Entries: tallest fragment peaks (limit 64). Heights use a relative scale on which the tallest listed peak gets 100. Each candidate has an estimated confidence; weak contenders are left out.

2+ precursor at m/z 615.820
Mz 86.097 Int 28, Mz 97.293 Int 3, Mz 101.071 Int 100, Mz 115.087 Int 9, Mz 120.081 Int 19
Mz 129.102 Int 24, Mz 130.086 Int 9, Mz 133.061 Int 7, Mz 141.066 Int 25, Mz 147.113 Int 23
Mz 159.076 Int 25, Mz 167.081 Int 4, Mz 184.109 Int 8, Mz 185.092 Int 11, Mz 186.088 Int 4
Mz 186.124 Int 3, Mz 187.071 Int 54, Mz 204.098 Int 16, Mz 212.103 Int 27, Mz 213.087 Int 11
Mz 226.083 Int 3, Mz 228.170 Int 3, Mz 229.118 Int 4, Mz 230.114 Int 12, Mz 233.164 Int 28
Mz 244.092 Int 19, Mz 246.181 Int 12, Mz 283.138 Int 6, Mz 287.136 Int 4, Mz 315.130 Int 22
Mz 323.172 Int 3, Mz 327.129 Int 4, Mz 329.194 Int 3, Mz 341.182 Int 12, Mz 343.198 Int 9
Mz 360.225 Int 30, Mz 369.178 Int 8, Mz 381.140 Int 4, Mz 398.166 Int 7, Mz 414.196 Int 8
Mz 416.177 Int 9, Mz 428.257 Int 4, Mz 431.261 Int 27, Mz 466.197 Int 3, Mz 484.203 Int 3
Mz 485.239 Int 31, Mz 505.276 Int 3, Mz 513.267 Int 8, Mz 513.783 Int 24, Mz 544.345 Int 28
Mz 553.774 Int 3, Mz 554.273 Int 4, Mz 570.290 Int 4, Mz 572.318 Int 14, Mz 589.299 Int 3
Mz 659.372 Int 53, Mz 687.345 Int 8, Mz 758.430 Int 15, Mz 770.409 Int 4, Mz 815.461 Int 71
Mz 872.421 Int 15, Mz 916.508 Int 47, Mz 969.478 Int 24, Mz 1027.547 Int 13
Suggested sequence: ADQTGVDLANVK
Probability: 99%
Close rivals: -
PTMs: none
Elemental formula: C51H87N15O20
Theoretical neutral mass: 1229.6252 Da
Bonds covered: 9 of 11
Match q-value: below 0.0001
Source protein: Electron transfer flavoprotein subunit beta (CCNA_00764, A0A0H3C4K0)
Organism: Caulobacter vibrioides
Observed mass: 1229.625 Da
Order taken from the database: A1-D2, G5-V6
What each peak is: L/I immonium at 86.097, Q immonium at 101.071, y(1)-H2O at 129.102, y(1)-NH3 at 130.086, y(1) at 147.113, a(2) at 159.076, internal AN at 186.088, b(2) at 187.071, internal QT-H2O at 212.103, y(2)-H2O at 228.170, internal DL at 229.118, internal QT at 230.114, internal DQ at 244.092, y(2) at 246.181, a(3) at 287.136, b(3) at 315.130, y(3)-NH3 at 343.198, y(3) at 360.225, b(4)-H2O at 398.166, internal DLAN at 414.196, b(4) at 416.177, y(4) at 431.261, y(10)-H2O 2+ at 513.783, y(5) at 544.345, y(6) at 659.372, y(8) at 815.461, y(9) at 916.508, y(10)-NH3 at 1027.547
Further peaks fit a co-eluting peptide: FIPNADGSVGPR [z=2] - y(3) at 329.194, y(6) at 572.318, y(7) at 687.345, y(9) at 872.421, y(10) at 969.478

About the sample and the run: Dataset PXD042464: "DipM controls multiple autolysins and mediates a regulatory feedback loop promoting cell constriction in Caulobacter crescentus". Biological source: Caulobacter vibrioides. The study maps protein interaction partners of the cell-division regulator DipM and its autolysin targets in Caulobacter crescentus by crosslinking co-immunoprecipitation and mass spectrometry. These runs belong to the SdpA-FLAG bait experiment, in which the FLAG-tagged lytic transglycosylase SdpA is compared with an untagged SdpA control strain. Conditions of this sample: strain: NA1000 derivative; material: cells; extract: anti-FLAG co-immunoprecipitation after formaldehyde crosslinking. Cleavage enzyme: trypsin. The instrument in this experiment was Q Exactive Plus; ions were fragmented by HCD.